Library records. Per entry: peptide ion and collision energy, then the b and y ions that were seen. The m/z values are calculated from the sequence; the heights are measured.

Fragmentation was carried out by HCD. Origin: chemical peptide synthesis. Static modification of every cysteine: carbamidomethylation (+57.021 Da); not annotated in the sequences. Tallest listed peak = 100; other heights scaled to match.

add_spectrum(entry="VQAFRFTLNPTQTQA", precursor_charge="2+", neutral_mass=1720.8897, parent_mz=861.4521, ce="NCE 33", ms2=[(218.114,11,"y2"),(228.134,15,"b2"),(299.171,5,"b3"),(319.161,13,"y3"),(447.220,4,"y4"),(539.296,8,"b9^2"),(602.341,6,"b5"),(645.320,19,"y6"),(850.457,14,"b7"),(963.541,24,"b8"),(1077.584,100,"b9"),(1275.684,16,"b11"),(1276.664,8,"y11"),(1403.743,18,"b12")])

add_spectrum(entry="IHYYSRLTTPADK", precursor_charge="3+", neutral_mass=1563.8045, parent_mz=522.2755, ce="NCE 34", ms2=[(147.113,34,"y1"),(251.150,64,"b2"),(262.140,26,"y2"),(333.177,4,"y3"),(414.214,11,"b3"),(430.230,24,"y4"),(494.775,4,"y9^2"),(517.775,1,"b8^2"),(531.277,4,"y5"),(568.298,5,"b9^2"),(576.306,28,"y10^2"),(632.325,2,"y6"),(652.343,1,"b11^2"),(657.838,100,"y11^2"),(726.367,12,"y12^2"),(745.409,1,"y7"),(988.542,2,"y9"),(1151.605,2,"y10")])

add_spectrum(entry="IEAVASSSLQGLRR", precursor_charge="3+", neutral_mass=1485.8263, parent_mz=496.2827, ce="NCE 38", ms2=[(175.119,22,"y1"),(243.134,46,"b2"),(314.171,15,"b3"),(315.196,1,"y5^2"),(371.738,2,"y6^2"),(415.254,3,"y7^2"),(458.770,9,"y8^2"),(501.326,3,"y4"),(502.286,20,"y9^2"),(537.804,61,"y10^2"),(587.339,32,"y11^2"),(622.857,100,"y12^2"),(629.384,4,"y5"),(687.378,49,"y13^2"),(916.532,3,"y8"),(986.515,13,"b10"),(1003.564,4,"y9"),(1074.601,5,"y10"),(1156.621,1,"b12")])

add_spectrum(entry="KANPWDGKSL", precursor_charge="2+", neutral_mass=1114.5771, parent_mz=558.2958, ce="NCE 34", ms2=[(132.102,100,"y1"),(200.139,39,"b2"),(219.134,61,"y2"),(314.182,44,"b3"),(401.708,11,"y7^2"),(404.250,17,"y4"),(492.749,28,"b9^2"),(519.277,17,"y5"),(597.314,11,"b5"),(705.357,6,"y6"),(712.341,28,"b6"),(769.363,11,"b7"),(802.409,33,"y7"),(897.458,22,"b8"),(916.452,6,"y8"),(987.489,11,"y9")])

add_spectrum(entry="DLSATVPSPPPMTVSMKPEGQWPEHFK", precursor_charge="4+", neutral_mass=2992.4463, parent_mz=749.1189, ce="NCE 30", ms2=[(147.113,6,"y1"),(229.118,12,"b2"),(294.181,5,"y2"),(316.150,7,"b3"),(431.240,2,"y3"),(488.235,12,"b5"),(567.280,6,"y14^3"),(587.304,6,"b6"),(627.799,9,"y10^2"),(644.643,1,"y16^3"),(657.336,12,"y5"),(676.994,6,"y17^3"),(684.356,8,"b7"),(691.846,2,"y11^2"),(709.345,28,"y18^3"),(741.696,100,"y19^3"),(800.882,2,"y13^2"),(803.057,8,"y21^3"),(843.415,6,"y6"),(850.417,40,"y14^2"),(900.941,6,"y15^2"),(922.452,5,"y25^3"),(966.461,5,"y16^2"),(971.473,2,"y7"),(1014.987,20,"y17^2"),(1063.514,26,"y18^2"),(1112.040,16,"y19^2"),(1155.556,6,"y20^2"),(1204.082,6,"y21^2"),(1254.590,13,"y10")])

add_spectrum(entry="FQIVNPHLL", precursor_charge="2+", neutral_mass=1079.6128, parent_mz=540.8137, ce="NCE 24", ms2=[(132.102,2,"y1"),(245.186,2,"y2"),(276.134,100,"b2"),(382.245,9,"y3"),(389.218,28,"b3"),(418.724,5,"b7^2"),(467.279,6,"y8^2"),(475.266,8,"b8^2"),(479.298,26,"y4"),(488.287,8,"b4"),(593.341,21,"y5"),(602.330,5,"b5"),(692.409,45,"y6"),(805.493,94,"y7"),(836.441,2,"b7"),(933.552,2,"y8")])

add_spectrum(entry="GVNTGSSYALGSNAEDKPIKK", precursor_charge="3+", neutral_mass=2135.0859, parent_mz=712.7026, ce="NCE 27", ms2=[(147.113,3,"y1"),(157.097,18,"b2"),(271.140,12,"b3"),(275.208,2,"y2"),(307.223,2,"y5^2"),(372.188,8,"b4"),(429.209,2,"b5"),(485.345,5,"y4"),(593.825,8,"y11^2"),(613.440,7,"y5"),(650.367,8,"y12^2"),(685.886,11,"y13^2"),(767.417,14,"y14^2"),(810.933,22,"y15^2"),(854.449,34,"y16^2"),(857.509,1,"y7"),(882.960,100,"y17^2"),(928.546,1,"y8"),(933.484,54,"y18^2"),(990.505,78,"y19^2"),(1129.621,1,"y10"),(1186.643,5,"y11"),(1299.727,2,"y12")])

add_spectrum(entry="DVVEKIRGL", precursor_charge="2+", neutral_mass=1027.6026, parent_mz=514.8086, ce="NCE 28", ms2=[(215.103,56,"b2"),(293.705,4,"y5^2"),(314.171,18,"b3"),(345.224,10,"y3"),(358.227,9,"y6^2"),(407.761,100,"y7^2"),(420.751,10,"b7^2"),(443.214,6,"b4"),(449.261,3,"b8^2"),(457.295,24,"y8^2"),(458.309,19,"y4"),(586.404,38,"y5"),(684.393,2,"b6"),(715.446,61,"y6"),(814.515,43,"y7")])

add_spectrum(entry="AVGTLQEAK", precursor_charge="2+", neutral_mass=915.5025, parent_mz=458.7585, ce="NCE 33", ms2=[(147.113,9,"y1"),(171.113,33,"b2"),(218.150,16,"y2"),(228.134,4,"b3"),(329.182,16,"b4"),(347.193,16,"y3"),(475.251,18,"y4"),(588.335,20,"y5"),(689.383,9,"y6"),(746.404,100,"y7"),(845.473,2,"y8")])

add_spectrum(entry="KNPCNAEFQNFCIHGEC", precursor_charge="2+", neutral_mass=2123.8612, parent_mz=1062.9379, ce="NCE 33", ms2=[(179.048,25,"y1"),(243.145,22,"b2"),(365.113,11,"y3"),(500.229,7,"b4"),(502.171,100,"y4"),(602.264,4,"b10^2"),(615.255,16,"y5"),(685.309,6,"b6"),(775.286,18,"y6"),(814.351,8,"b7"),(922.355,12,"y7"),(941.869,4,"y15^2"),(961.420,10,"b8"),(1036.397,8,"y8"),(1311.525,7,"y10")])

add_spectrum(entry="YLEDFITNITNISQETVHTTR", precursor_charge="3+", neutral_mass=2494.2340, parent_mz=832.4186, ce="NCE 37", ms2=[(175.119,19,"y1"),(276.167,12,"y2"),(277.155,44,"b2"),(377.214,29,"y3"),(406.197,8,"b3"),(514.273,46,"y4"),(521.224,12,"b4"),(529.765,4,"y9^2"),(586.307,3,"y10^2"),(613.342,17,"y5"),(643.328,3,"y11^2"),(668.293,7,"b5"),(693.852,6,"y12^2"),(714.389,32,"y6"),(750.394,2,"y13^2"),(781.377,3,"b6"),(843.432,31,"y7"),(857.940,3,"y15^2"),(914.482,2,"y16^2"),(971.490,25,"y8"),(996.467,6,"b8"),(1058.522,100,"y9"),(1109.551,3,"b9"),(1171.607,26,"y10"),(1285.650,31,"y11"),(1386.697,57,"y12"),(1499.781,10,"y13"),(1613.824,7,"y14"),(1714.872,9,"y15")])